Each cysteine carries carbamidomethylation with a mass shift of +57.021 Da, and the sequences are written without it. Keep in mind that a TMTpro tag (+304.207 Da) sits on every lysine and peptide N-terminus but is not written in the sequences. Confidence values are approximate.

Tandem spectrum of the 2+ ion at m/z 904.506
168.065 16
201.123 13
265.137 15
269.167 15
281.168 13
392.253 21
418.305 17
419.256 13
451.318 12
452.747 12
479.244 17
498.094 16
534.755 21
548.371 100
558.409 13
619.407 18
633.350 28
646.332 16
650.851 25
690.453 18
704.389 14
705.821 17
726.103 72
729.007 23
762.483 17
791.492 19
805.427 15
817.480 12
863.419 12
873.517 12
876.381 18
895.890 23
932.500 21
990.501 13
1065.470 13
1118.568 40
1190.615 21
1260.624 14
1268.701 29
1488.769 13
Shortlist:
  NVDAIDDAAAPK, probability 0.99
Elemental formula: C66[13C]14H132N16[15N]4O26
Matched intensity: 34%
Backbone bonds with an ion: 9 of 11
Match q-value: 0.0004
From protein: PDZ domain-containing protein 8 (PDZD8, Q8NEN9)
Protein positions: 638-649
Fragment assignments: y1+ (451.318) | y2+ (548.371) | y3+ (619.407) | y4+ (690.453) | b1+ (419.256) | b3+ (633.350) | b4+ (704.389) | b5+ (817.480) | b6+ (932.500) | b8+ (1118.568) | b10+ (1260.624)

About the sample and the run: The origin of the sample is Homo sapiens. Recorded for this sample: run type: fraction series; material: spinal cord tissue; extract: high-pH reversed-phase peptide fraction; fraction: 54. Enzyme used for proteolysis: trypsin. MS2 spectra: HCD, acquired on Orbitrap Astral.